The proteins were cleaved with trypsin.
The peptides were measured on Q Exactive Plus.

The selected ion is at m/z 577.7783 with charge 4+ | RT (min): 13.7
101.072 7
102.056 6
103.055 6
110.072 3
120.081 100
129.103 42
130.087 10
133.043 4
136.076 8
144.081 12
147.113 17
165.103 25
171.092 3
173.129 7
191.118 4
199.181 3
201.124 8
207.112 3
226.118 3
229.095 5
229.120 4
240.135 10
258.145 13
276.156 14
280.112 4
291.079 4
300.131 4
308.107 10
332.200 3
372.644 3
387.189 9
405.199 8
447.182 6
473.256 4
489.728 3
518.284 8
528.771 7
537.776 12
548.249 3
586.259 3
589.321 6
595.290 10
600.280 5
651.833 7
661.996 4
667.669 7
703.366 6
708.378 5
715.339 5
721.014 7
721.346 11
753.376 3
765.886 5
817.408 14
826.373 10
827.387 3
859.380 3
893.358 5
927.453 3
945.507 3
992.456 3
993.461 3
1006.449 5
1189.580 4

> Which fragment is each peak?
147.11	y1
276.16	y2
405.20	y3
518.28	y4
589.32	y5
703.37	y6
817.41	y7
945.51	y8
473.26	y8^2
537.78	y9^2
1189.58	y10
595.29	y10^2
651.83	y11^2
708.38	y12^2
765.89	y13^2
667.67	y17^3
721.01	y18^3
308.11	b2
893.36	b7
447.18	b7^2
1006.45	b8
129.10	y1-H2O
130.09	y1-NH3
258.15	y2-H2O
387.19	y3-H2O
528.77	y9-H2O^2
280.11	a2
201.12	DL-CO internal
229.10	NN internal
229.12	DL internal
300.13	NNA internal
102.06	imm E
120.08	imm F
133.04	imm C(cam)
721.35	y18^3 iso1

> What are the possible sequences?
FC(+57.02)NNNKDLIDEKNNAIEEK
P(correct): 99%